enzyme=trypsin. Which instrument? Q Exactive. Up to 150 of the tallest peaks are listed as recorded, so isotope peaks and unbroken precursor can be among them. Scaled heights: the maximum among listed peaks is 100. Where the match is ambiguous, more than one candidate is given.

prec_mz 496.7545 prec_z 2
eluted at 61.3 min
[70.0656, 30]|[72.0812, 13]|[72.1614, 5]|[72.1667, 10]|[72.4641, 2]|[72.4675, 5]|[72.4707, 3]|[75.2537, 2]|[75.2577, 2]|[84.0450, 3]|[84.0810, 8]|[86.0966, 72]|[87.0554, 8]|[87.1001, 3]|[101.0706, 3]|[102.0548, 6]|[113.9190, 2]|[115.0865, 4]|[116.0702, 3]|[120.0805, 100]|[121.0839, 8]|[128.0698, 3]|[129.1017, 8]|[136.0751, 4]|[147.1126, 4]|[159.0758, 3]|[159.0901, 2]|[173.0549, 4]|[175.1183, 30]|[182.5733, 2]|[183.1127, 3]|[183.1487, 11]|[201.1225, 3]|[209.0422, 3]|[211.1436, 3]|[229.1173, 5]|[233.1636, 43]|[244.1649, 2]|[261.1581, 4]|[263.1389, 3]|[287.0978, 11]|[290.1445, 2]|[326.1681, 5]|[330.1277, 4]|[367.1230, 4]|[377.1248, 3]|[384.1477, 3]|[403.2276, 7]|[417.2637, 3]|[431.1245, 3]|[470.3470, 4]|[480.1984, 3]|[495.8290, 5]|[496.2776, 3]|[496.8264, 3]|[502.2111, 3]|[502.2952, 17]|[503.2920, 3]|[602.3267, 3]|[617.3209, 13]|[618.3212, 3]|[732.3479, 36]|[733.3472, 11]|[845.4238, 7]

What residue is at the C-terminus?
Arginine (R).

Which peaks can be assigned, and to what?
175.1183 y1; 290.1445 y2; 403.2276 y3; 502.2952 y4; 617.3209 y5; 732.3479 y6; 845.4238 y7; 261.1581 b2; 233.1636 a2; 201.1225 internal LD-CO; 229.1173 internal LD; 330.1277 internal DDV; 72.0812 immonium V; 86.0966 immonium L/I; 120.0805 immonium F; 87.1001 immonium L/I iso1; 121.0839 immonium F iso1; 618.3212 y5 iso1; 733.3472 y6 iso1

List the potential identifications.
FLDDVLDR, probability 99%

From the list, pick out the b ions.
b2.

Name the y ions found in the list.
y1, y2, y3, y4, y5, y6 and y7.

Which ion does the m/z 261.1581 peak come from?
The peak at m/z 261.1581 comes from b2, that is, the first 2 residues (FL), charge 1+.

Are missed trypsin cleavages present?
There are none.